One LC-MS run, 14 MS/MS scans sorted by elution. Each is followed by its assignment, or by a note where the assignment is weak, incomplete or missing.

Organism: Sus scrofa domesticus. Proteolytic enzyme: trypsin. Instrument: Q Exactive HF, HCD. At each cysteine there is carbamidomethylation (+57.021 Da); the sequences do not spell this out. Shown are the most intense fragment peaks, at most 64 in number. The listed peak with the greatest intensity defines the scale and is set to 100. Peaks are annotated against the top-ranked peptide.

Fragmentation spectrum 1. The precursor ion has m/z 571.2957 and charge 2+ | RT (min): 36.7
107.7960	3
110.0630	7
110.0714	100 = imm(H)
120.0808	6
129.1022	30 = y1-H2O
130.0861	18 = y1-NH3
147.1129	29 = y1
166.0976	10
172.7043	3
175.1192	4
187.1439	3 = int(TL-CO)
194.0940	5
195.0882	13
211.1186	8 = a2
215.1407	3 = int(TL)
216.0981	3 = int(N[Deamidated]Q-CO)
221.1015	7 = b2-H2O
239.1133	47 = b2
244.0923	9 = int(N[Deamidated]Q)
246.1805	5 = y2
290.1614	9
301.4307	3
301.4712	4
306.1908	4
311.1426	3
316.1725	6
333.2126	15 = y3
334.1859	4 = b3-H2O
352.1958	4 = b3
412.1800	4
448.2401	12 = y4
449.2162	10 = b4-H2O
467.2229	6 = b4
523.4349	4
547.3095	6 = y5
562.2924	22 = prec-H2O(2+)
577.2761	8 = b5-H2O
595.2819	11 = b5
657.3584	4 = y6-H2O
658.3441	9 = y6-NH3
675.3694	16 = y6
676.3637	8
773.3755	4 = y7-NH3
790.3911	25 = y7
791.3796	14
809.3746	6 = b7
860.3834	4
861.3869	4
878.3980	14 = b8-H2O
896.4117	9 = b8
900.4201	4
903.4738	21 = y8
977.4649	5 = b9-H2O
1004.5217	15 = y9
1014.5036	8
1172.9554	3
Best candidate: HTLN[Deamidated]QVDSVK 0.99
Calculated monoisotopic mass: 1140.5775 Da

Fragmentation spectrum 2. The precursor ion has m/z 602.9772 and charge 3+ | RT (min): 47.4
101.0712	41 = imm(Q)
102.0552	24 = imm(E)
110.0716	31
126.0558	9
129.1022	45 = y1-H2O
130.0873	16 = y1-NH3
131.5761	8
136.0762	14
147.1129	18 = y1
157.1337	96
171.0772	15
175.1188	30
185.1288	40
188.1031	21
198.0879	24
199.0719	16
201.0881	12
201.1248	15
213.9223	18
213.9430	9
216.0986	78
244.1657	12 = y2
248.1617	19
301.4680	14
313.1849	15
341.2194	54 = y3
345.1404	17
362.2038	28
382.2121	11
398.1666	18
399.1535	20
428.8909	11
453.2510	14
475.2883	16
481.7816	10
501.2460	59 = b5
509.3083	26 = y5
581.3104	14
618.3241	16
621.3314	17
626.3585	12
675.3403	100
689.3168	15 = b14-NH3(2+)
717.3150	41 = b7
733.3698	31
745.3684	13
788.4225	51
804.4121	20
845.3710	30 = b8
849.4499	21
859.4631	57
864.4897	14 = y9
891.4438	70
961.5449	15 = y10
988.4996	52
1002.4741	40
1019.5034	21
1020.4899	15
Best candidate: GRGETSEQPGAQVPAPPK with an M+1 precursor 0.90
Calculated monoisotopic mass: 1804.9068 Da

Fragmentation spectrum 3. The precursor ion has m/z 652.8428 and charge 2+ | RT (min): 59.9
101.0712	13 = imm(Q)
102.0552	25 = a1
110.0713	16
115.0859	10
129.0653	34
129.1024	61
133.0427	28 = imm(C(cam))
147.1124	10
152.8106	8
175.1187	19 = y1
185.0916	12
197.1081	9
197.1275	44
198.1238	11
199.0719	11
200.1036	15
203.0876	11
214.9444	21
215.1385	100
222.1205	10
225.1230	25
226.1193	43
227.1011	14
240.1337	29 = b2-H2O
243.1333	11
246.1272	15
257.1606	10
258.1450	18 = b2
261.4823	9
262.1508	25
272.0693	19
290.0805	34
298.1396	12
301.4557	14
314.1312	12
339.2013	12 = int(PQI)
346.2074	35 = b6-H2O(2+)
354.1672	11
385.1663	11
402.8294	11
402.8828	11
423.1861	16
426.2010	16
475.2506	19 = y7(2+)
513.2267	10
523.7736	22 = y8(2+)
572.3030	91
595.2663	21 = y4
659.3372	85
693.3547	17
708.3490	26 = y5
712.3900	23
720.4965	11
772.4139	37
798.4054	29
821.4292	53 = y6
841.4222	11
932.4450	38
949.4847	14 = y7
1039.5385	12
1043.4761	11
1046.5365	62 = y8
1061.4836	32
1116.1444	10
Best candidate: EKPQIICYPR with an M+1 precursor 0.99
Calculated monoisotopic mass: 1302.6754 Da

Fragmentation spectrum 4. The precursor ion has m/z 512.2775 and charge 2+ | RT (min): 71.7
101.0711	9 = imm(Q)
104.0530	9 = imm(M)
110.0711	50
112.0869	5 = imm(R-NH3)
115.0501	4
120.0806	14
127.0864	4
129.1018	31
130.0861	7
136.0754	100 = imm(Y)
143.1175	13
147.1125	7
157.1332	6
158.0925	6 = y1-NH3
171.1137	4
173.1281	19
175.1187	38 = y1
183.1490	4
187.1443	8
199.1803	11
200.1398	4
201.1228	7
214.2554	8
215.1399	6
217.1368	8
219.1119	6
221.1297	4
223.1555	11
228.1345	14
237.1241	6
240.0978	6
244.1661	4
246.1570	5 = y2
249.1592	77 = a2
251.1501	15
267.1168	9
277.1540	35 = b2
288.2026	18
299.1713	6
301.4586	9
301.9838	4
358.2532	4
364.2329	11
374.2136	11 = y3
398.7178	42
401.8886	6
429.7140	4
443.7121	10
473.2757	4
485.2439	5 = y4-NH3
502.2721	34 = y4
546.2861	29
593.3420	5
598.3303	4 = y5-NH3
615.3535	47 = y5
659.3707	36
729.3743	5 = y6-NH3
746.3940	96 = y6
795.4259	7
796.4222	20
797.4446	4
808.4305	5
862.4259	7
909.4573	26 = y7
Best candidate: LYMLQQAR with an M+1 precursor 0.99
Calculated monoisotopic mass: 1021.5379 Da

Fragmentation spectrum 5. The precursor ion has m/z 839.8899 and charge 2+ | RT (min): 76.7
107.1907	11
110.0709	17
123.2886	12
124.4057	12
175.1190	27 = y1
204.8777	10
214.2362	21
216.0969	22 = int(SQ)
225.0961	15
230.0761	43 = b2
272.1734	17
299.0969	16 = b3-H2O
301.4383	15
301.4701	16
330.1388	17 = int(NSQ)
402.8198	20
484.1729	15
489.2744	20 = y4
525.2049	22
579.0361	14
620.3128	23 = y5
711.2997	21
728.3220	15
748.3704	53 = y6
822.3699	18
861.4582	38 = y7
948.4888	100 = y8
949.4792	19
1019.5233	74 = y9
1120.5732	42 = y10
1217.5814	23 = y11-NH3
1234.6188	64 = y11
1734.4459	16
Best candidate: DNSQNTASLQMNSLR 0.75; alternatively anything else 0.25

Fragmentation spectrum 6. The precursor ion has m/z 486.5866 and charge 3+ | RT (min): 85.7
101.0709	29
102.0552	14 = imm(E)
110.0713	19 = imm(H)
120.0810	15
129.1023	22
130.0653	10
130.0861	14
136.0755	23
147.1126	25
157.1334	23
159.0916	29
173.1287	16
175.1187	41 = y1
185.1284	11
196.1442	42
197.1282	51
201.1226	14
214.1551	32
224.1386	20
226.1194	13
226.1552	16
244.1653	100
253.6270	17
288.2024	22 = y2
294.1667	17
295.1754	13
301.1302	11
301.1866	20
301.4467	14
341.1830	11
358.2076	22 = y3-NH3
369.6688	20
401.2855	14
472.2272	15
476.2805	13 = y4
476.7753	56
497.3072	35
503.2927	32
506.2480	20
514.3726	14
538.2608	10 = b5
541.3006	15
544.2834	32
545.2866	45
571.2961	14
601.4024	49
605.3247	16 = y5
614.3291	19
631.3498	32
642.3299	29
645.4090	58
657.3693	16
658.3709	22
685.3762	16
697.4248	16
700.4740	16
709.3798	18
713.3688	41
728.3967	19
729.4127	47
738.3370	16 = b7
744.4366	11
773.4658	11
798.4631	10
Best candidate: HSEALEALETSIR with an M+2 precursor 0.70; alternatively anything else 0.30

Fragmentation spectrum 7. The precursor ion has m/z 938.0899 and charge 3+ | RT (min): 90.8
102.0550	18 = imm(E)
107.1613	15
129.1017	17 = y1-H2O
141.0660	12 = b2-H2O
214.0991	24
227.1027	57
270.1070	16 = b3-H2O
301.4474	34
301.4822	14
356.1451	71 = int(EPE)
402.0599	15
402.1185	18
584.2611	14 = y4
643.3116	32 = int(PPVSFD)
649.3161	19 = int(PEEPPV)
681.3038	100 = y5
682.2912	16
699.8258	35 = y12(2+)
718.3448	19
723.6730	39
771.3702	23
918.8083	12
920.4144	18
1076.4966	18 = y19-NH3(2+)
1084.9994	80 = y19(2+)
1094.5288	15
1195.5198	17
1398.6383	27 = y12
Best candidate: ASEPEEPPVSFDQPPEGSHLPCYNK with an M+1 precursor 0.60; alternatively anything else 0.40

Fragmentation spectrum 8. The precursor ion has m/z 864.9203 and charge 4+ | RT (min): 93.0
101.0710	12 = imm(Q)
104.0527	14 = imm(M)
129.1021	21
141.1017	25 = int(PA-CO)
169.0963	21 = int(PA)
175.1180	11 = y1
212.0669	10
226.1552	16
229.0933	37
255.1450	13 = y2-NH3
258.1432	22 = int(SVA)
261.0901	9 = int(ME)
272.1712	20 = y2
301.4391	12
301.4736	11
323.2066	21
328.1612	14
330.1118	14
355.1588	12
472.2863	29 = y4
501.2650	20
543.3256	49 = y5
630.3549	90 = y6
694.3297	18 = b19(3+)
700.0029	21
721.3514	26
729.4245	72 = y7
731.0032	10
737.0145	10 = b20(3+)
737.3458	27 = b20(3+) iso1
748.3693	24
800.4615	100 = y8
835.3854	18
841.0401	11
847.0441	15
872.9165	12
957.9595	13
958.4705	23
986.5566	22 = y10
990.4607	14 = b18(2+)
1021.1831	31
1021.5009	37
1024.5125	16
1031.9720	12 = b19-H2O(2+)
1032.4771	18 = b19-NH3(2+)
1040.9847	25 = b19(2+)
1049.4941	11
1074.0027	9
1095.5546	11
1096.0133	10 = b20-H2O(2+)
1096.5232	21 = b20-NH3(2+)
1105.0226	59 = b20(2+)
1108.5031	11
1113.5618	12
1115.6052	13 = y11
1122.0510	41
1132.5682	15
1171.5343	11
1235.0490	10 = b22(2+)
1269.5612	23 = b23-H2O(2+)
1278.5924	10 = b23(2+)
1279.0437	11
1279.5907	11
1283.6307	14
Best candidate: SPMEEQRPASLSSQHSLNTQMESVAVSASLPR with an M+2 precursor 0.90
Calculated monoisotopic mass: 3453.6617 Da

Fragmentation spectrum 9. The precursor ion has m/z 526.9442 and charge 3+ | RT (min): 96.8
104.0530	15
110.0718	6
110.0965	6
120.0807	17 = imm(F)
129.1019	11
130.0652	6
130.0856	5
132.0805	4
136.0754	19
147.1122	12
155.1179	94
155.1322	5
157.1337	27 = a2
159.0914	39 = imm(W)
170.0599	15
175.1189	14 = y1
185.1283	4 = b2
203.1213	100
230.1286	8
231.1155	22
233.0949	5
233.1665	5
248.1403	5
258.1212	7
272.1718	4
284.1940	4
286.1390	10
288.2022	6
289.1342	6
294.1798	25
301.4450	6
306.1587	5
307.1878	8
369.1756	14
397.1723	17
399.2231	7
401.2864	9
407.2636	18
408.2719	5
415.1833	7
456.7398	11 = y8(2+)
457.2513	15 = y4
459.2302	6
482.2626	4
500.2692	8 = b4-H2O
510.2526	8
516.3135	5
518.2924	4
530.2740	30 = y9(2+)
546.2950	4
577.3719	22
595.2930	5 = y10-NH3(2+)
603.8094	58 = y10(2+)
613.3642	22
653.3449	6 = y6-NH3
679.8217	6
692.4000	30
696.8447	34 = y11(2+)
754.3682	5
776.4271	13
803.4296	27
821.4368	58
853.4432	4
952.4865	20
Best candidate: ALWFFNQGRPGQR with an M+2 precursor 0.99
Calculated monoisotopic mass: 1575.8059 Da

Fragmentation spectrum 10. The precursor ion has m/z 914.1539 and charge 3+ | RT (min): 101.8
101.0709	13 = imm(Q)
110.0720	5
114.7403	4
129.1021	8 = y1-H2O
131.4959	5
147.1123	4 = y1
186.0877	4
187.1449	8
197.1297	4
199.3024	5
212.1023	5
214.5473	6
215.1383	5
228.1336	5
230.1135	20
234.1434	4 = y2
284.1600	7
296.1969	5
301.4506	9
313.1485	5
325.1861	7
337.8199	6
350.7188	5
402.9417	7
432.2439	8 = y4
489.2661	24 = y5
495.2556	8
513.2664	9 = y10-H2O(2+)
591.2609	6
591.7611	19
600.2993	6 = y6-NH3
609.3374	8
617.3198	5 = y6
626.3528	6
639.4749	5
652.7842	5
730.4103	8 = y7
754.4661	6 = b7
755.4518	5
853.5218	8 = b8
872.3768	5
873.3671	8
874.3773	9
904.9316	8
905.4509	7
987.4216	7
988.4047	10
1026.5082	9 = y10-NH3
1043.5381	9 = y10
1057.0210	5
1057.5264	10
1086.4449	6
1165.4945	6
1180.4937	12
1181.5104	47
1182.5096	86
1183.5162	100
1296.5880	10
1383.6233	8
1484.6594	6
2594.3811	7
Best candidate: KLGLVGWVQNTDQGTVQGQLQGPTSK with an M+1 precursor 0.85; alternatively anything else 0.15
Calculated monoisotopic mass: 2738.4351 Da
Protein: Acylphosphatase-1 (ACYP1, P24540)

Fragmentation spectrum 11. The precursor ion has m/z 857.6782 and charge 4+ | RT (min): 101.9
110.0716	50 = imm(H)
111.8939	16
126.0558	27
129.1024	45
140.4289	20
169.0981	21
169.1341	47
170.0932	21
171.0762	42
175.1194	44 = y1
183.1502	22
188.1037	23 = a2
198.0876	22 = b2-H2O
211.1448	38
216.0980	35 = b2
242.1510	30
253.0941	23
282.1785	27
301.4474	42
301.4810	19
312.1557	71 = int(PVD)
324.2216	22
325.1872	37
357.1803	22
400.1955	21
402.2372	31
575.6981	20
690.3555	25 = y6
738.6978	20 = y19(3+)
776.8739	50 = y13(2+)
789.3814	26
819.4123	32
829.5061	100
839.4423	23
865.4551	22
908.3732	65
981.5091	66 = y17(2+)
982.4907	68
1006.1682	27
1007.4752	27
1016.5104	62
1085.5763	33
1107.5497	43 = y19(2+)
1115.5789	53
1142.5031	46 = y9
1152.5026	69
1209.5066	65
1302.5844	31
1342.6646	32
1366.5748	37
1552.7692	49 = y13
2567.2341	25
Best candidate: QSPVDINTSTAVHDPALKPLSLCYEQATSQR with an M+1 precursor 0.55; alternatively QSPVDIN[Deamidated]TSTAVHDPALKPLSLCYEQATSQR 0.05; alternatively anything else 0.40
Either deamidation, or the instrument picked a heavier isotope.

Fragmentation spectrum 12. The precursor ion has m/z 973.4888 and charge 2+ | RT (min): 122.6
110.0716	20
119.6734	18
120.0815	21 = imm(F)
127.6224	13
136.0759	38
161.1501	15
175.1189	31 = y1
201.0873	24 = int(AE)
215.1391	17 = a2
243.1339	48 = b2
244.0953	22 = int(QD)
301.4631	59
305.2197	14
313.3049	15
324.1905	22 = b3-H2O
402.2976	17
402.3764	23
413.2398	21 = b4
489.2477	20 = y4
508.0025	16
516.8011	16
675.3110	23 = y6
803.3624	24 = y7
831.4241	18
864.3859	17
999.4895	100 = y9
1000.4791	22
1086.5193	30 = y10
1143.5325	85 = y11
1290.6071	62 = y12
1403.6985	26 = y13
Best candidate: ELVAELFGSPVQGEAQDR with an M+1 precursor 0.99
Calculated monoisotopic mass: 1943.9589 Da

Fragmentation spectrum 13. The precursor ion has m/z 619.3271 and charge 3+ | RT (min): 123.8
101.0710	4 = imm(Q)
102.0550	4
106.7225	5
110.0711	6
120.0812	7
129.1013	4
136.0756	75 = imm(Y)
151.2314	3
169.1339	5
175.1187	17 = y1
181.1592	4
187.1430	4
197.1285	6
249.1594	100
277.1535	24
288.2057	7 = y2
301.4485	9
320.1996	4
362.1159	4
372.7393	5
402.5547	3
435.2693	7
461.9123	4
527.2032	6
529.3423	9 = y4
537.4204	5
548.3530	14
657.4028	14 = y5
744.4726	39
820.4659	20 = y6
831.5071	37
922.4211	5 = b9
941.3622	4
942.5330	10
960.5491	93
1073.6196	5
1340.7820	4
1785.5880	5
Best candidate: NPLPAQDDALYQQLLR with an M+1 precursor 0.90
Calculated monoisotopic mass: 1853.9636 Da
Protein: Chloride intracellular channel protein 3 (CLIC3, A0A287A988)

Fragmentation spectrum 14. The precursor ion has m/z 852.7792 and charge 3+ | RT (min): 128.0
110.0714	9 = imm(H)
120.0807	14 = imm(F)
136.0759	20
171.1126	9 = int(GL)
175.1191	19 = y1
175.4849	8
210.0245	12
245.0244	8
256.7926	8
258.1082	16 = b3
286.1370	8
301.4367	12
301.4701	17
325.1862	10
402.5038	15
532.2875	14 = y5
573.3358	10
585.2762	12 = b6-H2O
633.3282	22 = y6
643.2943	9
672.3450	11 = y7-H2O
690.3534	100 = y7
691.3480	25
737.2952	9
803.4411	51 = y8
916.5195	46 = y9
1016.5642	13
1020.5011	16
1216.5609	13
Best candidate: AADPTFAMGHAIAN[Deamidated]GLVLIGTGNSVR with an M+2 precursor 0.50; alternatively AADPTFAMGHAIANGLVLIGTGNSVR with an M+3 precursor 0.40
Either deamidation, or the instrument picked a heavier isotope.